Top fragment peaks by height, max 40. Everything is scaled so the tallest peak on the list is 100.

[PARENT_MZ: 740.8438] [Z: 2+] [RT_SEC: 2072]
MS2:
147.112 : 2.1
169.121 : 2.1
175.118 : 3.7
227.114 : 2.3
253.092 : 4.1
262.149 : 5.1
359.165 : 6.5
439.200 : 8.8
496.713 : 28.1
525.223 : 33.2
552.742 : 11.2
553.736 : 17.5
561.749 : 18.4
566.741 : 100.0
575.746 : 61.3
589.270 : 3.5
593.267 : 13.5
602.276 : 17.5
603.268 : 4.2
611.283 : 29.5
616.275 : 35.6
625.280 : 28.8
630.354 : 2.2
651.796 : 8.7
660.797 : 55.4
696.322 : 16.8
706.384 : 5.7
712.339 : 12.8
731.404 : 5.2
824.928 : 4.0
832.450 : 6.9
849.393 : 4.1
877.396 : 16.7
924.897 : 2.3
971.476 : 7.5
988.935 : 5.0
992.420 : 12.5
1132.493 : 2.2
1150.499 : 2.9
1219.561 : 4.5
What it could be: {"SRDYAFHN[+0.9840]GTVAAA": "99%"}
Chemical formula: C64H93N19O22; Theoretical neutral mass: 1479.6743 Da; Explained intensity: 72%; Bond coverage: 9 of 13; Protein: FCS-Like Zinc finger 1 (FLZ1, Q9FGQ9); Residues: 164-177; Taxon: Arabidopsis thaliana; Observed mass: 1479.673 Da; Residues whose order the peaks leave open: S1-D3, Y4-A5, F6-H7
Peak identities: 359.165 (b3), 593.267 (b5), 877.396 (b7), 439.200 (b7^2+), 992.420 (b8), 496.713 (b8^2+), 525.223 (b9^2+), 1150.499 (b10), 575.746 (b10^2+), 625.280 (b11^2+), 660.797 (b12^2+), 696.322 (b13^2+), 227.114 (b2-17), 1132.493 (b10-18), 566.741 (b10-18^2+), 616.275 (b11-18^2+), 651.796 (b12-18^2+), 849.393 (a7), 253.092 (int. HN[+0.9840])

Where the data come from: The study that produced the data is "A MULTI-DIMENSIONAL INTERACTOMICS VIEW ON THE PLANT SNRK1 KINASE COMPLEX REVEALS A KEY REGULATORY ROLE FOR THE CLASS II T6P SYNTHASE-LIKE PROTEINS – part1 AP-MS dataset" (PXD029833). The material is from Arabidopsis thaliana. The sample was digested using trypsin.